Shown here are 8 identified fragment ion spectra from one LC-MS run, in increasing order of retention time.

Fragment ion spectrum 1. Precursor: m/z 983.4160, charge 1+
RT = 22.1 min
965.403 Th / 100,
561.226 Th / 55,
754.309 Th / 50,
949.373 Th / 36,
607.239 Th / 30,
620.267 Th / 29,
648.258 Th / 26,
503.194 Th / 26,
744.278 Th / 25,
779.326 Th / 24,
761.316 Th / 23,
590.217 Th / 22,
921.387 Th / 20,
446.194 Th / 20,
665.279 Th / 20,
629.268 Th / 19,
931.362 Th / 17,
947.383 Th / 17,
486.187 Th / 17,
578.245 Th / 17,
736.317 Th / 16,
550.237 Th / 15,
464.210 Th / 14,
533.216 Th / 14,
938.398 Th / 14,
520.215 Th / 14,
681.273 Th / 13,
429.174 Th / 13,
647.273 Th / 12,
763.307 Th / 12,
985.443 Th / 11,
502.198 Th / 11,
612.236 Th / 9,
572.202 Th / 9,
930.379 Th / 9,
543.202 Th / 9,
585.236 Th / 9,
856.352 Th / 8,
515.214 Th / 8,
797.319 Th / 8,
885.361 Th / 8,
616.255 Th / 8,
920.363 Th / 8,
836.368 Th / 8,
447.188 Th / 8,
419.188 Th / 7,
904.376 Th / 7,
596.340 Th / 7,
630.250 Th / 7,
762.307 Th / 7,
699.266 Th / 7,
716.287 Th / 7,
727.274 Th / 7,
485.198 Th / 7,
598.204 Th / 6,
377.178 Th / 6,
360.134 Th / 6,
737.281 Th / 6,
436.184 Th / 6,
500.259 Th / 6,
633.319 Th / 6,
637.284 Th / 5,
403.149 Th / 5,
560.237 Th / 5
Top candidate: QTFSGGSNW (99%)
Calculated mass: 982.4145 Da; Neutral mass: 982.409 Da
Annotated peaks: 965.40: precursor-H2O, 561.23: b6-NH3, 754.31: y7, 607.24: y6, 648.26: b7-NH3, 779.33: b8, 761.32: b8-H2O, 590.22: y6-NH3, 446.19: b4-H2O, 665.28: b7, 578.25: b6, 464.21: b4, 520.22: y5, 647.27: b7-H2O, 502.20: y5-H2O, 447.19: b4-NH3, 762.31: b8-NH3, 377.18: b3, 737.28: y7-NH3, 637.28: a7, 560.24: b6-H2O

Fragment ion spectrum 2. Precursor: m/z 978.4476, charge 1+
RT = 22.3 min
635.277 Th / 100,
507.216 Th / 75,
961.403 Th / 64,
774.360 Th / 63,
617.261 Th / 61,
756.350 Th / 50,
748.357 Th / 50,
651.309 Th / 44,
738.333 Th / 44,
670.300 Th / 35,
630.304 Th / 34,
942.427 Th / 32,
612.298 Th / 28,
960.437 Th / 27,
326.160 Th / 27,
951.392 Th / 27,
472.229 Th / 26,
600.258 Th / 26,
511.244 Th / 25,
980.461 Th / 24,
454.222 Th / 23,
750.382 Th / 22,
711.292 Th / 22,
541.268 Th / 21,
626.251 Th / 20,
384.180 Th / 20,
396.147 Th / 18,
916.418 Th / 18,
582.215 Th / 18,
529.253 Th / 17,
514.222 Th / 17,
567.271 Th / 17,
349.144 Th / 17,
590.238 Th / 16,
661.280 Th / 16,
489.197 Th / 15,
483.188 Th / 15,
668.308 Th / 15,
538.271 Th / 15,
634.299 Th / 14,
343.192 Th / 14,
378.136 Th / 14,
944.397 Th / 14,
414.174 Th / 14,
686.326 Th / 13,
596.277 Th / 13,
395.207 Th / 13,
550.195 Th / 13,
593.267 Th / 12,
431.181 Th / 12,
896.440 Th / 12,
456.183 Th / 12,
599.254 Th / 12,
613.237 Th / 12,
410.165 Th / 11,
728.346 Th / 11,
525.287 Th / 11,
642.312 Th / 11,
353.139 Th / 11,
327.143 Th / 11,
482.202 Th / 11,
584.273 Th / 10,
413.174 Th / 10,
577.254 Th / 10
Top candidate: ETIQGTGSW (99%)
Calculated mass: 977.4454 Da; Neutral mass: 977.440 Da
Annotated peaks: 635.28: y6, 507.22: y5, 961.40: precursor-NH3, 774.36: b8, 617.26: y6-H2O, 756.35: b8-H2O, 748.36: y7, 670.30: b7-NH3, 630.30: b6, 612.30: b6-H2O, 960.44: precursor-H2O, 472.23: b4, 511.24: b5-H2O, 454.22: b4-H2O, 529.25: b5, 349.14: y3, 489.20: y5-H2O, 343.19: int(TIQ)

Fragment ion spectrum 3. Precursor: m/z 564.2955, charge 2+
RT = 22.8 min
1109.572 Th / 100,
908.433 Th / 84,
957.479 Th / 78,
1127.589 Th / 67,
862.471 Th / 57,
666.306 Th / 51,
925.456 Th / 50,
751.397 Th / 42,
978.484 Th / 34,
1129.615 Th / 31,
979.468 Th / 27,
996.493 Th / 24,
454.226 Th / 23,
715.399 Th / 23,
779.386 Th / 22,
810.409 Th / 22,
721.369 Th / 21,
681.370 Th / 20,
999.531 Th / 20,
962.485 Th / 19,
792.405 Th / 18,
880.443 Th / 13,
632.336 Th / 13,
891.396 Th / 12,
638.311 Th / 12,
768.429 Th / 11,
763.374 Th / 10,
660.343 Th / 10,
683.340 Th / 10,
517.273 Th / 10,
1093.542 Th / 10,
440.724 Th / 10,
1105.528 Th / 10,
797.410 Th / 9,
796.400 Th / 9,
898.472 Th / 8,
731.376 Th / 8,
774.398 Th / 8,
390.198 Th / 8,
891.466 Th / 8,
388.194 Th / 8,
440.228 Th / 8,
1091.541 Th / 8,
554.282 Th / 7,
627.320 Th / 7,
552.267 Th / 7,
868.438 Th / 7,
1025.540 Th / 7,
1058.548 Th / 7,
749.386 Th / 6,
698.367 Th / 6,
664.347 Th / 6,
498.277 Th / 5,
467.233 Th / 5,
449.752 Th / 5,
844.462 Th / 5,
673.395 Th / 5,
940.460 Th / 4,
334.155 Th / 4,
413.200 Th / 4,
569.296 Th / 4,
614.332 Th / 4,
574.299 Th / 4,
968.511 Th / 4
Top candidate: QHFRNLEAL (99%)
Calculated mass: 1126.5883 Da; Neutral mass: 1126.576 Da
Annotated peaks: 908.43: b7-NH3, 1127.59: precursor, 862.47: y7, 666.31: b5-NH3, 925.46: b7, 978.48: b8-H2O, 979.47: b8-NH3, 996.49: b8, 454.23: b7-H2O++, 715.40: y6, 779.39: b6-NH3, 999.53: y8, 768.43: a6, 683.34: b5, 797.41: b6 iso1, 796.40: b6, 390.20: b6-NH3++, 552.27: b4-NH3, 698.37: y6-NH3, 844.46: y7-H2O, 413.20: b3, 569.30: b4, 968.51: a8
Probable second peptide in the scan: AVFEKGMKAF (2+, m/z 564.30): 632.34: b6, 681.37: y6, 763.37: b7, 810.41: y7, 891.47: b8, 957.48: y8

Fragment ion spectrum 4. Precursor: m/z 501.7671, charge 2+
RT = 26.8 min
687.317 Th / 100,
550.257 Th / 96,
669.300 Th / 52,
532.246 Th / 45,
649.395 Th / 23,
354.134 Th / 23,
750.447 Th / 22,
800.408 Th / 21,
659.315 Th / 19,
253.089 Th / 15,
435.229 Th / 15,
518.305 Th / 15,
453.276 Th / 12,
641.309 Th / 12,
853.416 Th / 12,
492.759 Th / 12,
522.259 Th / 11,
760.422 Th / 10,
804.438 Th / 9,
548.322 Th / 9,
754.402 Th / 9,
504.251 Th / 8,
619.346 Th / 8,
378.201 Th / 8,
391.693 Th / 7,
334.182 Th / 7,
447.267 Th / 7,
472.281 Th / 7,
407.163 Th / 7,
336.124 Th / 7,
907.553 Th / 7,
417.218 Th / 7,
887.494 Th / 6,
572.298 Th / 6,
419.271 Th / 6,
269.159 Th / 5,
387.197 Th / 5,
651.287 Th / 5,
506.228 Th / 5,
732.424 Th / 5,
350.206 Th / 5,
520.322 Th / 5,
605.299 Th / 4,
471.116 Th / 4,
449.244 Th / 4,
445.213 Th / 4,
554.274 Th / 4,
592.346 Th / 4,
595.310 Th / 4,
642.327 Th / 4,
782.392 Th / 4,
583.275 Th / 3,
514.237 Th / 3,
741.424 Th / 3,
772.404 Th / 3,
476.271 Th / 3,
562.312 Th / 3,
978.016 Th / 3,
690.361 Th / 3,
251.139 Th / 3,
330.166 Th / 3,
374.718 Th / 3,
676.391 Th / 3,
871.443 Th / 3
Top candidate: DHTPVHLAL (99%)
Calculated mass: 1001.5294 Da; Neutral mass: 1001.520 Da
Annotated peaks: 687.32: b6, 550.26: b5, 669.30: b6-H2O, 532.25: b5-H2O, 649.40: y6, 354.13: b3, 750.45: y7, 800.41: b7, 659.32: a6, 253.09: b2, 435.23: int(HTPV), 518.31: int(PVHLA), 453.28: y4, 853.42: b8-H2O, 492.76: precursor-H2O++, 522.26: a5, 391.69: b7-H2O++, 334.18: int(PVH), 447.27: int(PVHL), 336.12: b3-H2O, 887.49: y8, 732.42: y7-H2O, 782.39: b7-H2O, 772.40: a7, 871.44: b8

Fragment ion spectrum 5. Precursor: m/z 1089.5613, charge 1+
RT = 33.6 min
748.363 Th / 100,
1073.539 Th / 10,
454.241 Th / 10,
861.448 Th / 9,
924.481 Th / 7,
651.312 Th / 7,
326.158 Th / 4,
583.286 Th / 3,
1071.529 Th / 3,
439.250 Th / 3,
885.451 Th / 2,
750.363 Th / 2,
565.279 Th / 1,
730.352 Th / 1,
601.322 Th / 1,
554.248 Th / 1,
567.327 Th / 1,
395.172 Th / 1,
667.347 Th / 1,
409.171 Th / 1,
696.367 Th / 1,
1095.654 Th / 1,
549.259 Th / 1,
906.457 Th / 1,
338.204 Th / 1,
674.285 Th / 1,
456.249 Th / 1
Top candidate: EVIPPMKEF (99%)
Calculated mass: 1088.5576 Da; Neutral mass: 1088.554 Da
Annotated peaks: 748.36: y6, 454.24: int(PPMK), 861.45: y7, 924.48: b8, 651.31: y5, 583.29: int(PPMKE), 1071.53: precursor-H2O, 439.25: b4, 730.35: y6-H2O, 667.35: b6, 906.46: b8-H2O

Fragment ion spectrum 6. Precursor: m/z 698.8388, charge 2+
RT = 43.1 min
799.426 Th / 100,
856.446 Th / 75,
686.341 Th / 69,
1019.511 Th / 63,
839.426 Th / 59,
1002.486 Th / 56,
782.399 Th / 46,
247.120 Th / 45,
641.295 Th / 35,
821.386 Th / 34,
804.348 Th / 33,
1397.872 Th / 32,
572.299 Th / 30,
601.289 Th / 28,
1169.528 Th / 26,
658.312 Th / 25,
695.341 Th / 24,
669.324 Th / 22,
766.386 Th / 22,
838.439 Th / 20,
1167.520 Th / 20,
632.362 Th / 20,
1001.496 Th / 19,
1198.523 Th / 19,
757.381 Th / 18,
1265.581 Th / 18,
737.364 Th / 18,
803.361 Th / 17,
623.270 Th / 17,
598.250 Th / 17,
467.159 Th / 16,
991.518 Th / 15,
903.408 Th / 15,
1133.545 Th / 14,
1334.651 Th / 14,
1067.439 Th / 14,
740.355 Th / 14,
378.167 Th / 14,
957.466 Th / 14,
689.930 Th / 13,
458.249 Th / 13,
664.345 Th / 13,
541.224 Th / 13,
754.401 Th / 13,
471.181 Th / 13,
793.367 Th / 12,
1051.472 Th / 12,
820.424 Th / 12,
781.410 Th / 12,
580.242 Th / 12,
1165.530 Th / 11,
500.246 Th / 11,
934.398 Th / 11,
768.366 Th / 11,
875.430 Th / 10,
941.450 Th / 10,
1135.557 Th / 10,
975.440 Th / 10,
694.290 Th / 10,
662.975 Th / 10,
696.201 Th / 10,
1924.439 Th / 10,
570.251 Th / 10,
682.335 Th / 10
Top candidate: VVTGTNNLGYMDL (99%)
Calculated mass: 1395.6704 Da; Neutral mass: 1395.663 Da
Annotated peaks: 799.43: b8, 856.45: b9, 686.34: b7, 1019.51: b10, 839.43: b9-NH3, 1002.49: b10-NH3, 782.40: b8-NH3, 572.30: b6, 669.32: b7-NH3, 838.44: b9-H2O, 1001.50: b10-H2O, 1198.52: y11, 1265.58: b12, 598.25: y5, 467.16: int(GYMD), 991.52: a10, 378.17: y3, 458.25: b5, 541.22: y4, 781.41: b8-H2O, 580.24: y5-H2O

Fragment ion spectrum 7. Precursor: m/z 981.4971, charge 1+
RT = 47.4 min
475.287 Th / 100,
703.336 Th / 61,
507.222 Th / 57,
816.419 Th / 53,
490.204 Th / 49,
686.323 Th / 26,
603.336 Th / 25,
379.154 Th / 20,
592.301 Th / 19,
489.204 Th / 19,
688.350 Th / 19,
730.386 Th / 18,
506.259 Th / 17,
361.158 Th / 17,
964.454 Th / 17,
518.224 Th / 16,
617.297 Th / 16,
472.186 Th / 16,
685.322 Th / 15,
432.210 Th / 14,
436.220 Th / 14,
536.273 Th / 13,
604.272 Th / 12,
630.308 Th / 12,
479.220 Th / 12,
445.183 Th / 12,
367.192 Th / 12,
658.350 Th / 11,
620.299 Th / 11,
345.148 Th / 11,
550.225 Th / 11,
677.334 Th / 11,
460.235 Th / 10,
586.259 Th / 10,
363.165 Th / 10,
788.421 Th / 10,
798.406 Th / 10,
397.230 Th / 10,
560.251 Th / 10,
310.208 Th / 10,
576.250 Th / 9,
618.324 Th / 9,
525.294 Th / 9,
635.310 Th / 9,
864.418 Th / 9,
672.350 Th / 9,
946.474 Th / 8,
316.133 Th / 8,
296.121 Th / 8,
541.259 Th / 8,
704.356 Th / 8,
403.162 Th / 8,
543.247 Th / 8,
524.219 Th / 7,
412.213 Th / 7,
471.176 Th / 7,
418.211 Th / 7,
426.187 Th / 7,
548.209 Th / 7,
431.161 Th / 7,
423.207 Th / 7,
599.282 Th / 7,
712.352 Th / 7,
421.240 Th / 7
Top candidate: SGFSQPVIF (99%)
Calculated mass: 980.4967 Da; Neutral mass: 980.490 Da
Annotated peaks: 475.29: y4, 703.34: b7, 507.22: b5, 816.42: b8, 490.20: b5-NH3, 686.32: b7-NH3, 603.34: y5, 379.15: b4, 489.20: b5-H2O, 361.16: b4-H2O, 964.45: precursor-NH3, 685.32: b7-H2O, 604.27: b6, 479.22: a5, 345.15: int(FSQ-H2O), 586.26: b6-H2O, 363.17: int(FSQ), 788.42: a8, 798.41: b8-H2O, 310.21: int(PVI), 672.35: y6-H2O, 412.21: int(SQPV)

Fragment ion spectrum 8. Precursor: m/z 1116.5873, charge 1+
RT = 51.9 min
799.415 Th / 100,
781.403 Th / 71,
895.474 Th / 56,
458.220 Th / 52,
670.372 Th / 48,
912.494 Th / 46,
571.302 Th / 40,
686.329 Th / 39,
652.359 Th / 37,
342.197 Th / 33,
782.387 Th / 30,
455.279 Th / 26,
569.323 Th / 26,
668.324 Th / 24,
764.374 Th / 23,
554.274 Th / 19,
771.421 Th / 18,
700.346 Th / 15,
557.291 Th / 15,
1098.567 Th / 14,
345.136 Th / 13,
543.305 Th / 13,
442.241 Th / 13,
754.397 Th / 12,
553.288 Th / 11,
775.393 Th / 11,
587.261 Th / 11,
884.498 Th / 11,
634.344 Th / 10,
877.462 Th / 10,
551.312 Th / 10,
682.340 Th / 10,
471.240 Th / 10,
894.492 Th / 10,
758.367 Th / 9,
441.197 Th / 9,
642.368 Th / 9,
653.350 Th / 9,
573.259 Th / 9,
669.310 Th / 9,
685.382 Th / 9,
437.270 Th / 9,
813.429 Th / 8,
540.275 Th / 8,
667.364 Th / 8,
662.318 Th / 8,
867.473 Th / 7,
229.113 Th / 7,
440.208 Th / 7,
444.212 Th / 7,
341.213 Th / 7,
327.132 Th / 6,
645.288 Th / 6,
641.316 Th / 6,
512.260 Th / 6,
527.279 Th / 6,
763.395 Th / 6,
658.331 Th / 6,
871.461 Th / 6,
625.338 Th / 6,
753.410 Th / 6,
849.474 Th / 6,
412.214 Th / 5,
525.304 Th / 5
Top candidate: EVIINTEIW (98%)
Calculated mass: 1115.5863 Da; Neutral mass: 1115.580 Da
Annotated peaks: 799.42: b7, 781.40: b7-H2O, 895.47: b8-NH3, 458.22: int(INTE), 670.37: b6, 912.49: b8, 652.36: b6-H2O, 342.20: b3, 782.39: b7-NH3, 455.28: b4, 569.32: b5, 771.42: a7, 1098.57: precursor-H2O, 345.14: int(NTE), 775.39: y6, 884.50: a8, 551.31: b5-H2O, 894.49: b8-H2O, 758.37: y6-NH3, 642.37: a6, 653.35: b6-NH3, 437.27: b4-H2O, 662.32: y5, 229.11: b2, 341.21: int(IIN), 327.13: int(NTE-H2O), 645.29: y5-NH3, 871.46: y7-NH3

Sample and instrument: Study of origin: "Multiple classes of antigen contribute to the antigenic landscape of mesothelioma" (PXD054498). The sample was prepared from Homo sapiens. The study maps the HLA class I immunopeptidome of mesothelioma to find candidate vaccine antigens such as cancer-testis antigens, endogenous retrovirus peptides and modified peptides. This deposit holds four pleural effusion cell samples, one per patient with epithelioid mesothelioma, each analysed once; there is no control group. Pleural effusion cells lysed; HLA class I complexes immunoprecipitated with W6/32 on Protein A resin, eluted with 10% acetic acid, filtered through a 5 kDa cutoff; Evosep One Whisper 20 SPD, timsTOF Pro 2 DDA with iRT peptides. Sample details: material: pleural effusion cells; clinical group: epithelioid malignant pleural mesothelioma; extract: HLA class I peptides (W6/32 immunoprecipitation). Undigested sample; no protease applied. For these measurements the instrument was Bruker Daltonics timsTOF series.